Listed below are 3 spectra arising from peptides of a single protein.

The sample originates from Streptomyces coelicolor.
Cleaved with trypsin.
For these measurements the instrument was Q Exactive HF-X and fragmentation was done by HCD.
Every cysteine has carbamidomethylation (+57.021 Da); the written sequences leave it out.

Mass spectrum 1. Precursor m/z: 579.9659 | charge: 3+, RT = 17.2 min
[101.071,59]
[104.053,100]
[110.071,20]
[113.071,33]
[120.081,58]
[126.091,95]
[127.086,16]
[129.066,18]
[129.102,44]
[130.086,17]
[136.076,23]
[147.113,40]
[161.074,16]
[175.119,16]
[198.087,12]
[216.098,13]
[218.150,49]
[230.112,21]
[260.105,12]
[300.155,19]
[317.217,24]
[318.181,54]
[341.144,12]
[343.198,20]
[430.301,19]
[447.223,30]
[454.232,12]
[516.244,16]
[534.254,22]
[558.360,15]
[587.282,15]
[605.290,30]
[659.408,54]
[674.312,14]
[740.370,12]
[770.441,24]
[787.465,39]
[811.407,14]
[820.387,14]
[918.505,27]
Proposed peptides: {"FK[+42.0106]ESASQMQTQLVAK": "95%"}
Fragment assignments:
147.11 y1
218.15 y2
317.22 y3
430.30 y4
558.36 y5
659.41 y6
787.47 y7
918.51 y8
318.18 b2
447.22 b3
534.25 b4
605.29 b5
820.39 b7
129.10 y1-H2O
130.09 y1-NH3
770.44 y7-NH3
516.24 b4-H2O
587.28 b5-H2O
674.31 b6-H2O
198.09 int SQ-H2O
216.10 int SQ
230.11 int QT
260.11 int QM
300.16 int K[+42.0106]E
343.20 int TQL
101.07 immonium Q
104.05 immonium M
120.08 immonium F
126.09 immonium K(ac)-NH3

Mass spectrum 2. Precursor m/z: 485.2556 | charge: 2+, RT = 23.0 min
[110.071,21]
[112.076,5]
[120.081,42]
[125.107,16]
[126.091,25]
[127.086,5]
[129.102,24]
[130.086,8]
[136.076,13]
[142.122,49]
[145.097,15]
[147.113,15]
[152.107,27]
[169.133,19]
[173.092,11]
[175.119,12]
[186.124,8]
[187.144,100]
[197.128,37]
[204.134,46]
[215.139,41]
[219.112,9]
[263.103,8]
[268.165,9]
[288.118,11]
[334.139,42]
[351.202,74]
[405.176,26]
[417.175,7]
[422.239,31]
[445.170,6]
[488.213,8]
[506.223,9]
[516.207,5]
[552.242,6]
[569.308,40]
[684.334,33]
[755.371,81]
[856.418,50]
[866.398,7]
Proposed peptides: {"LTADFAFGK": "99%"}
Fragment assignments:
147.11 y1
204.13 y2
351.20 y3
422.24 y4
569.31 y5
684.33 y6
755.37 y7
856.42 y8
215.14 b2
129.10 y1-H2O
130.09 y1-NH3
186.12 y2-H2O
197.13 b2-H2O
268.17 b3-H2O
187.14 a2
145.10 int TA-CO
173.09 int TA
219.11 int FA
263.10 int DF
288.12 int TAD
334.14 int ADF
405.18 int ADFA
120.08 immonium F

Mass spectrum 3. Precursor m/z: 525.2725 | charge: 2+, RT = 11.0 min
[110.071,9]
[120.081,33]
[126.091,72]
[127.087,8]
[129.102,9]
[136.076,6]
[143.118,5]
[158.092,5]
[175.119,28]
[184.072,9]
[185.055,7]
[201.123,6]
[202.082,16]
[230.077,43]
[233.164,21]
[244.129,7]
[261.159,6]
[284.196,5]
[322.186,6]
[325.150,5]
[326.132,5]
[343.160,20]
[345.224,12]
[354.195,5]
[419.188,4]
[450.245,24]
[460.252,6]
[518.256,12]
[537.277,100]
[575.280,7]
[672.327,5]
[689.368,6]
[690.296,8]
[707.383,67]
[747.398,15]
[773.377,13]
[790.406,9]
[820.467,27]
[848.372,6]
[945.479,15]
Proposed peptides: {"NDLK[+42.0106]SGAFR": "99%"}
Fragment assignments:
175.12 y1
322.19 y2
450.25 y4
537.28 y5
707.38 y6
354.20 y6++
820.47 y7
230.08 b2
343.16 b3
158.09 y1-NH3
689.37 y6-H2O
325.15 b3-H2O
326.13 b3-NH3
202.08 a2
284.20 int LK[+42.0106]
120.08 immonium F
126.09 immonium K(ac)-NH3
143.12 immonium K(ac)

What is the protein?
Co-chaperone DjlA N-terminal domain-containing protein (SCO3767, Q9F2L4).

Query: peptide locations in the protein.
FKESASQMQTQLVAK (7-21), NDLKSGAFR (23-31), LTADFAFGK (85-93).

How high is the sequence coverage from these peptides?
That is 33 of 151 residues, so 22%.